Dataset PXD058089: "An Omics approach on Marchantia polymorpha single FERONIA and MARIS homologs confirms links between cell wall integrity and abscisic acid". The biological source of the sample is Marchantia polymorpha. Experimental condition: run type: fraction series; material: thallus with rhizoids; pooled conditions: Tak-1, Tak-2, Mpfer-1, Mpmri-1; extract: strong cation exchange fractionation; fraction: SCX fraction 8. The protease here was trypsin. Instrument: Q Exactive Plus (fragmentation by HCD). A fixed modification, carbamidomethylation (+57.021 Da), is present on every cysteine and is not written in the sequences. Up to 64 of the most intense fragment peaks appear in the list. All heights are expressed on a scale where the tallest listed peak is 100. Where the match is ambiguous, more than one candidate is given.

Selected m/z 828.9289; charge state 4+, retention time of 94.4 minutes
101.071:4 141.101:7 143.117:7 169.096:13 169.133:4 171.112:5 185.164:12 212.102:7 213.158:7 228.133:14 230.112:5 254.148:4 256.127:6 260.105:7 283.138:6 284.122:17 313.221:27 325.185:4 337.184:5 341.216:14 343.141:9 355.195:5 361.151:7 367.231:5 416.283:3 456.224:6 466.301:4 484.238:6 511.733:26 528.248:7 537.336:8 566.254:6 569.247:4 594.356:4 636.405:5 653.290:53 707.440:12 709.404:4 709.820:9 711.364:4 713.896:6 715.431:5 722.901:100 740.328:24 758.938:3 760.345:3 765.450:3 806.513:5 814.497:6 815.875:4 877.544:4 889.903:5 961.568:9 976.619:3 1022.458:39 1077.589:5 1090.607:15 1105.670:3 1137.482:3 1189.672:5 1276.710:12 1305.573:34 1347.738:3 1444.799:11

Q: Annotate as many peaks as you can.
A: y4 528.248 | y6 +PD 740.328 | y9 +PGQ 1022.458 | y9^2+ 511.733 | y10 +D 1137.482 | y10^2+ 569.247 | y12 +PA 1305.573 | y12^2+ 653.290 | y16^2+ 889.903 | b2 +LG 171.112 | b3 +G 228.133 | b4 +I 341.216 | b6 +PV 537.336 | b7 +G 594.356 | b8 +I 707.440 | b9 +V 806.513 | b10 +A 877.544 | b11 +V 976.619 | y15-17^2+ 815.875 | a2 143.117 | a4 313.221 | int PA-28 141.101 | int PA 169.096 | int IV-28 185.164 | int TQ-18 212.102 | int IV 213.158 | int TQ 230.112 | int PVG 254.148 | int MQ 260.105 | int PGQ 283.138 | int PAD 284.122 | int GGIP 325.185 | int MQT-18 343.141 | int MQT 361.151 | int GIPV 367.231 | int PVGIV 466.301 | int PADPGQ 566.254 | imm Q 101.071

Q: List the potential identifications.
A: LGGIPVGIVAVETQTVMQTIPADPGQPDSHER (very high)

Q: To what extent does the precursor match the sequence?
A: Theoretical m/z 828.9278; mass error +1.4 ppm.

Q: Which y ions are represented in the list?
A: y4, y6, y9, y10, y12 and y16.

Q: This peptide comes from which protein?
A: Uncharacterized protein (AXG93_399s1250, A0A176WL04), residues 1873 to 1904.